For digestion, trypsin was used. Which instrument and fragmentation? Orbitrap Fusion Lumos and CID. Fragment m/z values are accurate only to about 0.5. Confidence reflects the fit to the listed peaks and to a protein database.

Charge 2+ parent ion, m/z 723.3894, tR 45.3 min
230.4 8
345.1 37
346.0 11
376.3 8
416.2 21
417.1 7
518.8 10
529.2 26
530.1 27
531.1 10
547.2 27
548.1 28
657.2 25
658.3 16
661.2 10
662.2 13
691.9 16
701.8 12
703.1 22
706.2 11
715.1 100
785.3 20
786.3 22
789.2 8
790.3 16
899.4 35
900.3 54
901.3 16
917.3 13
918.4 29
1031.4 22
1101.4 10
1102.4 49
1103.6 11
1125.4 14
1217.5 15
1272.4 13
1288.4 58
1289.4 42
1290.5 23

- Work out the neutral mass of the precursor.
  Computed: 1444.764 Da. Method: (m/z − 1.00728) × 2.

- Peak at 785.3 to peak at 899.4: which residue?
  For a gap of 114.1, the match is asparagine (N), with residue mass 114.0.

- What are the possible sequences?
  (+229.16)-DALQQNPGAFR (99%)

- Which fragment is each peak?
  * 345.1 = b1
* 376.3 = y3-NH3
* 416.2 = b2
* 417.1 = b2 13C
* 529.2 = b3
* 530.1 = y5-NH3
* 531.1 = y5-NH3 13C
* 547.2 = y5
* 657.2 = b4
* 661.2 = y6
* 715.1 = parent-NH3 2+
* 785.3 = b5
* 789.2 = y7
* 899.4 = b6
* 900.3 = y8-NH3
* 901.3 = y8-NH3 13C
* 917.3 = y8
* 1101.4 = y10

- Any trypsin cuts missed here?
  No.